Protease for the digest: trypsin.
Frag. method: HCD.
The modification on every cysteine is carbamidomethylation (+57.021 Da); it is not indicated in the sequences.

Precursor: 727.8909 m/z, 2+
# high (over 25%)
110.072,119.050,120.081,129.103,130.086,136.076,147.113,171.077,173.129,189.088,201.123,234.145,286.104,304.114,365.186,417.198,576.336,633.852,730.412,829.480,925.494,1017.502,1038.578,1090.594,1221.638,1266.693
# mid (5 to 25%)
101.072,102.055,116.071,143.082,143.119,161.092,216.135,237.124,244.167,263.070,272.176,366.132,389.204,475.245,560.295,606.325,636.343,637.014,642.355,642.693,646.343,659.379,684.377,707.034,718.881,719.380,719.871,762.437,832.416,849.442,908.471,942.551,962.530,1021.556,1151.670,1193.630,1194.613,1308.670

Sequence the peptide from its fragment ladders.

Precursor m/z = 727.8909, charge = 2+, neutral mass = 1453.767 Da.

y series, C-terminal residue first, counted from water plus a proton (19.018):
y1 147.113: +128.095 = K
y2 234.145: +87.032 = S
y3 365.186: +131.041 = M
y5 606.325: +241.139 = a mass that would fit L/I + Q
y6 762.437: +156.112 = R
y7 925.494: +163.057 = Y
y8 1038.578: +113.084 = L/I
y9 1151.670: +113.092 = L/I
y10 1266.693: +115.023 = D
Difference between MH+ and the last y ion: 188.08 = a mass that would fit G + M, or S + T

b ladder, starting at 1.007 for a proton, read from the N-terminus:
b2 189.088: +188.081 = a mass that would fit G + M, or S + T
b3 304.114: +115.026 = D
b4 417.198: +113.084 = L/I
b? 849.442: +432.244 = a gap, not read here
b? 962.530: +113.088 = L/I
b? 1090.594: +128.064 = Q
b? 1221.638: +131.044 = M
b? 1308.670: +87.032 = S
What is left from the last b ion to MH+ less water: 128.09 = K

Combined: [188.081]DLLYRLQMSK. These steps give only the mass of each gap. L stands for leucine or isoleucine, which have the same mass.

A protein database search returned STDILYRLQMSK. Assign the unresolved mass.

ST weighs 188.080, for the gap of 188.081.
Its calculated mass is 1453.760 Da, and the precursor gives 1453.767.

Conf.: 99%
Interpreted peaks: [(101.072, "Q immonium"), (129.103, "y1-H2O"), (130.086, "y1-NH3"), (136.076, "Y immonium"), (147.113, "y1"), (161.092, "a2"), (171.077, "b2-H2O"), (189.088, "b2"), (216.135, "y2-H2O"), (234.145, "y2"), (286.104, "b3-H2O"), (304.114, "b3"), (365.186, "y3"), (389.204, "a4"), (417.198, "b4"), (576.336, "y9++"), (606.325, "y5"), (633.852, "y10++"), (684.377, "y11++"), (718.881, "prec-H2O++"), (719.380, "prec-NH3++"), (762.437, "y6"), (832.416, "b7-NH3"), (849.442, "b7"), (908.471, "y7-NH3"), (925.494, "y7"), (962.530, "b8"), (1021.556, "y8-NH3"), (1038.578, "y8"), (1090.594, "b9"), (1151.670, "y9"), (1193.630, "a10"), (1221.638, "b10"), (1266.693, "y10"), (1308.670, "b11")]